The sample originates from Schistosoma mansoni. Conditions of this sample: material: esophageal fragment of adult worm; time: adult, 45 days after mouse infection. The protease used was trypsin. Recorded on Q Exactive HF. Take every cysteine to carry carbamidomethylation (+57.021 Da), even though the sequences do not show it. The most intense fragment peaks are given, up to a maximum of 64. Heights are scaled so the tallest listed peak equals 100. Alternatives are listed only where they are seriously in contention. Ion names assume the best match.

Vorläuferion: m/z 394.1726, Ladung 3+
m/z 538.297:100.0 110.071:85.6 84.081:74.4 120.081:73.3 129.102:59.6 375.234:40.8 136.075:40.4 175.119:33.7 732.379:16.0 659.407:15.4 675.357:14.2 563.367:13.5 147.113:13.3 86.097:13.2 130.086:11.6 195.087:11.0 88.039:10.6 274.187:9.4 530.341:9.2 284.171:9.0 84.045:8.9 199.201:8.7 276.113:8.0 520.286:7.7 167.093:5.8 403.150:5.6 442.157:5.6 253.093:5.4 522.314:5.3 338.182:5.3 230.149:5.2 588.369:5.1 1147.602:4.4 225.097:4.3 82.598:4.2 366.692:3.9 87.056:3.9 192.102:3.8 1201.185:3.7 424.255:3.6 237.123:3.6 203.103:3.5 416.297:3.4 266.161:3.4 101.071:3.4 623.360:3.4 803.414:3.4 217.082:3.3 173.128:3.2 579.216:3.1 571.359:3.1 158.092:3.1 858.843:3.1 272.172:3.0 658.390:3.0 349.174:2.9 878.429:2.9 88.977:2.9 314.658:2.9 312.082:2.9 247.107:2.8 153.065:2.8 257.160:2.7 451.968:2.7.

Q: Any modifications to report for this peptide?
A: Yes, this peptide has oxidation on M1.

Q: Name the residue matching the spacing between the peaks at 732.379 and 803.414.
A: The observed gap, 71.035, agrees with the residue mass of alanine (A), 71.037.

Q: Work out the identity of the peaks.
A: 88.039 is immonium D, 110.071 is immonium H, 136.075 is immonium Y, 158.092 is y1-NH3, 167.093 is internal GH-CO, 175.119 is y1, 195.087 is internal GH, 257.160 is y2-NH3, 274.187 is y2, 338.182 is y5++, 366.692 is y6++, 375.234 is y3, 442.157 is b5-CH4SO, 520.286 is y4-H2O, 538.297 is y4, 579.216 is b6-CH4SO, 675.357 is y5, 732.379 is y6, 803.414 is y7

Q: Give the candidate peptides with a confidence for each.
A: M[Oxidation]DDAGHYTVR
Estimated confidence: 0.99
Close rivals: nothing close

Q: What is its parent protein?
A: non-specific serine/threonine protein kinase (A0A5K4ELN3), residues 5812 to 5821; number of other genes with the same peptide: 1.

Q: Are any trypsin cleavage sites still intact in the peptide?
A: Zero missed sites.